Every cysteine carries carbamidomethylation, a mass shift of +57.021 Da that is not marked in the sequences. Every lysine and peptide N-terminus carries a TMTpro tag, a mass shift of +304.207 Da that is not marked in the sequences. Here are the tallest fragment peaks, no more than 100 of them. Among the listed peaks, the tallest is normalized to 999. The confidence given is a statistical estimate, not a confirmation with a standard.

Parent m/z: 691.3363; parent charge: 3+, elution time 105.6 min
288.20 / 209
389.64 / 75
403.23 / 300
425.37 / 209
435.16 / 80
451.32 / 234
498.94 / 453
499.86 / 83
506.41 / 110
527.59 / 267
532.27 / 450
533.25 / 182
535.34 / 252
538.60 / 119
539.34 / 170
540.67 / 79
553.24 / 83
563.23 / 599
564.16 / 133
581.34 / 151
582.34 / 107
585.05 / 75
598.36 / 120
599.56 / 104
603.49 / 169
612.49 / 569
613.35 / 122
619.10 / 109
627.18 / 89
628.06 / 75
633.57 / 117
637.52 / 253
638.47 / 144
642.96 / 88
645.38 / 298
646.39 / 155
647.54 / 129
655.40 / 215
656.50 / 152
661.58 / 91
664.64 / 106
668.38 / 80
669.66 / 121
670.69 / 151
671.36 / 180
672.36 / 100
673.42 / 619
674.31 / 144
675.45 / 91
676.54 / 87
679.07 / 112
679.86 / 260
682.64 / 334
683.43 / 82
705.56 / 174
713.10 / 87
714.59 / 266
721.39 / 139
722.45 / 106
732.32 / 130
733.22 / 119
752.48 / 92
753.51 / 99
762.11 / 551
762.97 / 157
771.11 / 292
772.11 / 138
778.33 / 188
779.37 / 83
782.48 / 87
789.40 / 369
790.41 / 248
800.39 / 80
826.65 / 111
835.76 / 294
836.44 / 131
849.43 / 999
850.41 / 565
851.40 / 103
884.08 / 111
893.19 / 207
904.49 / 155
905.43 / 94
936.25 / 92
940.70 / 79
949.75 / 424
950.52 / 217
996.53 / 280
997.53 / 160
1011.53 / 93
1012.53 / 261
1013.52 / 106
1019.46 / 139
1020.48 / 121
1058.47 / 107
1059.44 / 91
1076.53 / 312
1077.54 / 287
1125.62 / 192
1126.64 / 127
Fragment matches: 288.20 is y2, 403.23 is y3, 532.27 is y4, 645.38 is y5, 732.32 is y6, 789.40 is y7, 904.49 is y8, 1019.46 is y9, 1076.53 is y10, 612.49 is y11²⁺, 535.34 is b2, 721.39 is b3, 778.33 is b4, 389.64 is b4²⁺, 849.43 is b5, 996.53 is b6, 498.94 is b6²⁺, 585.05 is b8²⁺, 771.11 is b12²⁺, 893.19 is b14²⁺, 949.75 is b15²⁺, 762.11 is b12-H2O²⁺, 940.70 is b15-H2O²⁺, 533.25 is y4 M+1, 646.39 is y5 M+1, 779.37 is b4 M+1, 850.41 is b5 M+1, 905.43 is y8 M+1, 997.53 is b6 M+1
Best match: TEWGAFGDDGSLEDIR
Estimated confidence: 0.99
Other contenders: none in contention
Mass error: +2.5 ppm; Explained intensity: 43%; Species: Rattus norvegicus; Observed mass: 2070.987 Da; Residues the ladder does not order: T1-E2

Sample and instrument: Sampled organism(s): Rattus norvegicus. Conditions of this sample: strain: Sprague Dawley; material: supraoptic nucleus (neuronal cell bodies); group: treatments mixed within TMT plex: control and 48 h water deprivation; fraction: 12. The protein sample was treated with trypsin for digestion. Fragmentation was carried out by CID, with Orbitrap Fusion Lumos as the instrument. Fragments were measured at unit resolution, so match them within 0.5 m/z.